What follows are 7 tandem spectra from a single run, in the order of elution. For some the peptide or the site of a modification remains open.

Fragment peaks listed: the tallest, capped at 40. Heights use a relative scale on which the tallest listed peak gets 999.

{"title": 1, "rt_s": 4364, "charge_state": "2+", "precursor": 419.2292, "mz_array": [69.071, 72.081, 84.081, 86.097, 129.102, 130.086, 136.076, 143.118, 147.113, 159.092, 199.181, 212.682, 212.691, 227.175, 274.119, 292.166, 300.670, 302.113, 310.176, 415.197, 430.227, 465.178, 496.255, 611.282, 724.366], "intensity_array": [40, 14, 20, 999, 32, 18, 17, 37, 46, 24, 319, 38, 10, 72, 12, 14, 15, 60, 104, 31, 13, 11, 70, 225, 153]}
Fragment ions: nothing assigned
Peptide: no reliable match

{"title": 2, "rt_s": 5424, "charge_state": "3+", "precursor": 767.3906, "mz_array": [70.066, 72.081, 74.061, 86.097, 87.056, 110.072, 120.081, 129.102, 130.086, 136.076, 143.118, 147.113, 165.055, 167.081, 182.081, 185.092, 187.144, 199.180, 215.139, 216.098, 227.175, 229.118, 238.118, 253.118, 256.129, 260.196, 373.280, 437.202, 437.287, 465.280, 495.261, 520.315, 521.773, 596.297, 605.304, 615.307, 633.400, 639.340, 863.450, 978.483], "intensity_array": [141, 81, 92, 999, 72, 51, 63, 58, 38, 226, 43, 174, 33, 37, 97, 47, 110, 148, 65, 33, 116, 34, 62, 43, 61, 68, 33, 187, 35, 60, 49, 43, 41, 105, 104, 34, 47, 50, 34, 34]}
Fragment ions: nothing assigned
Peptide: no confident match

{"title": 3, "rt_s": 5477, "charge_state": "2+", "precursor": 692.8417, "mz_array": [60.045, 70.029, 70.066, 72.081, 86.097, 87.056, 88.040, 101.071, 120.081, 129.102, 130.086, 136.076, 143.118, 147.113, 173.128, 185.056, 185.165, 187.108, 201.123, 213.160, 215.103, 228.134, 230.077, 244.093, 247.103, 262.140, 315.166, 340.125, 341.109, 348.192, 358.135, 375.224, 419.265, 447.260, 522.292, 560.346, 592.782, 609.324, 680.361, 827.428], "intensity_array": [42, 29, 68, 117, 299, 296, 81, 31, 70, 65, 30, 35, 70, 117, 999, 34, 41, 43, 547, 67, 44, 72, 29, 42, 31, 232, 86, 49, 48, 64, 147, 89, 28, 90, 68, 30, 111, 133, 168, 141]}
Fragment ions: nothing assigned
Peptide: no peptide assigned

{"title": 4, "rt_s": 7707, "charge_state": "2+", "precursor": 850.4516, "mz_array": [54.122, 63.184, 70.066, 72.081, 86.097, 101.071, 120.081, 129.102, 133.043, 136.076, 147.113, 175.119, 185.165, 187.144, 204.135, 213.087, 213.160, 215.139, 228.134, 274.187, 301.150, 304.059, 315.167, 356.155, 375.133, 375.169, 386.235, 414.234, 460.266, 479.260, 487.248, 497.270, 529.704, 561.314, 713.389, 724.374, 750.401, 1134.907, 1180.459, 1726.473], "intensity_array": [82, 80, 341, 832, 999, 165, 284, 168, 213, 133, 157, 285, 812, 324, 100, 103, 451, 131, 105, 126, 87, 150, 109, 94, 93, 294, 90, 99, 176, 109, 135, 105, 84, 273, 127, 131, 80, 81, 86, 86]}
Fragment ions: nothing assigned
Peptide: none found

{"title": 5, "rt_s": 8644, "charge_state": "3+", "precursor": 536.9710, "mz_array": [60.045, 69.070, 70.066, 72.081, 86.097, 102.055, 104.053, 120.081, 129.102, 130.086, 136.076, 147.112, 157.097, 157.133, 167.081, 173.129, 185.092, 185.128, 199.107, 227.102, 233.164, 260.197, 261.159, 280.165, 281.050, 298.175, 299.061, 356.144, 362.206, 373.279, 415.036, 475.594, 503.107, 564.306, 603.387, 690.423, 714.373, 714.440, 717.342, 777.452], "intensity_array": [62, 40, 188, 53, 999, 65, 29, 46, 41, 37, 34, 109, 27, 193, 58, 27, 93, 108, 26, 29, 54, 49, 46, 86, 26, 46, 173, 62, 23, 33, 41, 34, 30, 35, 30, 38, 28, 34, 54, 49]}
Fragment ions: nothing assigned
Peptide: not identified

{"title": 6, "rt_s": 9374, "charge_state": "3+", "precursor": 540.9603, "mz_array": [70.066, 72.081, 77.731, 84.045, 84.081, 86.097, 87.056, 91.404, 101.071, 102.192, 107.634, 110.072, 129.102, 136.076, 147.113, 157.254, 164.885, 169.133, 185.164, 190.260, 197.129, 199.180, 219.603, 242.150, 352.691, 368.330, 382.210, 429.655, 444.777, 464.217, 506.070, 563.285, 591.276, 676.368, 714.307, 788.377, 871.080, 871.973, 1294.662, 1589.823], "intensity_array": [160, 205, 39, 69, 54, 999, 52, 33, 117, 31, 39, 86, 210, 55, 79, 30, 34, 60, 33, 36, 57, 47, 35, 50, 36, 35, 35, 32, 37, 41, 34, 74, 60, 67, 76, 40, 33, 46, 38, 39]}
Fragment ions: nothing assigned
Peptide: not identified

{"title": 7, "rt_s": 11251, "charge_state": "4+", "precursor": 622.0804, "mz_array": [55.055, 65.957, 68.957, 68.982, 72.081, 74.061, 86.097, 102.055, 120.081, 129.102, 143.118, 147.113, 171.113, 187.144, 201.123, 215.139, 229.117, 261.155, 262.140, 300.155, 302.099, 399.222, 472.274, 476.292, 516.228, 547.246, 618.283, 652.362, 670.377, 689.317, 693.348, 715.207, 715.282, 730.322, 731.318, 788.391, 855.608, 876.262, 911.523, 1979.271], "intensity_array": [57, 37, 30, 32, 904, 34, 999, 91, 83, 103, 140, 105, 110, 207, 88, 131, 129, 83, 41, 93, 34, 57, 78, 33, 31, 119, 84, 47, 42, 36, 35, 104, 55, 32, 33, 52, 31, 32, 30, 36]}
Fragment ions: nothing assigned
Peptide: unidentified

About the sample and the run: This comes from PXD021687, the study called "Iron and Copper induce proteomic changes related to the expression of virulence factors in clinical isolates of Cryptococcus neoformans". The sample was sourced from Cryptococcus neoformans VNI. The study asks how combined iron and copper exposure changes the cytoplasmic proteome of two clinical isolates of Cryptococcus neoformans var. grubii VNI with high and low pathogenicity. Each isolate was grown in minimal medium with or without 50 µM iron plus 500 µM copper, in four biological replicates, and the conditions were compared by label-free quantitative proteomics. Experimental condition: strain: clinical isolate 2807 (VNI); material: cytoplasmic protein extract of yeast cells; medium: minimal medium. Digestion: trypsin. Data were collected on Q Exactive HF.